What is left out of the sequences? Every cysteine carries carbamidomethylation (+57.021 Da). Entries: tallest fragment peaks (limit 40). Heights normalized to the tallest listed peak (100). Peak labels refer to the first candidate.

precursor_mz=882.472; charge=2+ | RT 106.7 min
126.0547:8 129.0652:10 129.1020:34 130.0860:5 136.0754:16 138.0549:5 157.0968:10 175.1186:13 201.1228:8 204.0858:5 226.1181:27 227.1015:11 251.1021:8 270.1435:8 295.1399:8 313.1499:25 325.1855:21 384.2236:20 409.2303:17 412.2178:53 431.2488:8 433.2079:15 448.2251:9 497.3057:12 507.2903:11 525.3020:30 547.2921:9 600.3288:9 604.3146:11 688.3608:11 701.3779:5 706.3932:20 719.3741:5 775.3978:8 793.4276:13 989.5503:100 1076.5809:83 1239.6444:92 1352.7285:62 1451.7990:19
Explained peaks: 136.0754 immonium Y, 157.0968 a2+, 175.1186 y1+, 201.1228 internal-LS, 226.1181 internal-PQ, 251.1021 internal-YS, 295.1399 b3-H2O+, 313.1499 b3+, 325.1855 internal-PQV, 384.2236 a4+, 409.2303 y3+, 412.2178 b4+, 497.3057 a5+, 507.2903 b5-H2O+, 525.3020 b5+, 688.3608 b6+, 706.3932 y6+, 775.3978 b7+, 793.4276 y7+, 989.5503 y9+, 1076.5809 y10+, 1239.6444 y11+, 1352.7285 y12+, 1451.7990 y13+
Top hit: SPQVLYSPVSPLSPHR
Confidence in the match: very strong
Matched intensity: 82%
Measured neutral mass: 1762.929 Da
Residues the ladder does not order: S1-Q3, P8-V9, P11-S13, P14-H15

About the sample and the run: The study's record names Macaca mulatta and Rattus norvegicus. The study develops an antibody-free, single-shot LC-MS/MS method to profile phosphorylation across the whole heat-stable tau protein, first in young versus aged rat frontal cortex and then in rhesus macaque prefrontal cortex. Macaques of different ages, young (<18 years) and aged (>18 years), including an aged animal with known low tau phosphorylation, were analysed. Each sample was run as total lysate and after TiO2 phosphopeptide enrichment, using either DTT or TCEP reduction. Recorded for this sample: material: dorsolateral prefrontal cortex; time: 19.5 years of age; age group: aged, low tau phosphorylation; extract: heat-stable fraction, total lysate (unenriched). Enzyme used for proteolysis: trypsin. The experiment used Q Exactive as its mass spectrometer.